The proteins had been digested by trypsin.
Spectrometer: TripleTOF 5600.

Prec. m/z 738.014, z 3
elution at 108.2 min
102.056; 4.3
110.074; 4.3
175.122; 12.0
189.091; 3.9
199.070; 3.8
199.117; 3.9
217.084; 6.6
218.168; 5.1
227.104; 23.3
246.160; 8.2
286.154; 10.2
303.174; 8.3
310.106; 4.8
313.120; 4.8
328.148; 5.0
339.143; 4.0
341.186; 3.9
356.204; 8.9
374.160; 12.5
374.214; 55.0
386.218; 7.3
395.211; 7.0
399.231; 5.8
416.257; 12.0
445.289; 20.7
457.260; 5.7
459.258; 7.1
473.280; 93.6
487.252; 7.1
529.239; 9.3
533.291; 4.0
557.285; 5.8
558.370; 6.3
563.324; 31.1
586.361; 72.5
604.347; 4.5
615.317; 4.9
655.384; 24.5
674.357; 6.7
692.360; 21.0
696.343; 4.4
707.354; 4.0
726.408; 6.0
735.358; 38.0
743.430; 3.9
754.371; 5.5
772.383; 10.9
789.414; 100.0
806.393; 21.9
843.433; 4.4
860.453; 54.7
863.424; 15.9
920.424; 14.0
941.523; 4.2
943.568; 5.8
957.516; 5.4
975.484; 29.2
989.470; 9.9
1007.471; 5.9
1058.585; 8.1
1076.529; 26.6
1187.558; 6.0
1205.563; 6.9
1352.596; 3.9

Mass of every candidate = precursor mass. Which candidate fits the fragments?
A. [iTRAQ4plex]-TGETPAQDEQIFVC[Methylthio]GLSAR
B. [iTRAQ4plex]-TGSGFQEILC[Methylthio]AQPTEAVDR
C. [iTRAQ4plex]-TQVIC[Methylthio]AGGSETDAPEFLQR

Answer: C
Per candidate, the matched b and y ions number 3 for A, 3 for B and 20 for C.

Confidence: very strong
Ions assigned:
789.414  y6
473.280  b3
586.361  b4
374.214  b2
860.453  y7
735.358  b5
563.324  y4
975.484  y8
1076.529  y9
806.393  b6
692.360  y5
445.289  a3
863.424  b7
920.424  b8
416.257  y3
175.122  y1
772.383  y6-NH3
286.154  y2-NH3
989.470  b9-H2O
356.204  b2-H2O
303.174  y2
246.160  b1
487.252  internal PEFL
395.211  y6²⁺
1205.563  y10
674.357  y5-H2O
558.370  a4
1187.558  y10-H2O
1007.471  b9
399.231  y3-NH3
843.433  y7-NH3
1352.596  b12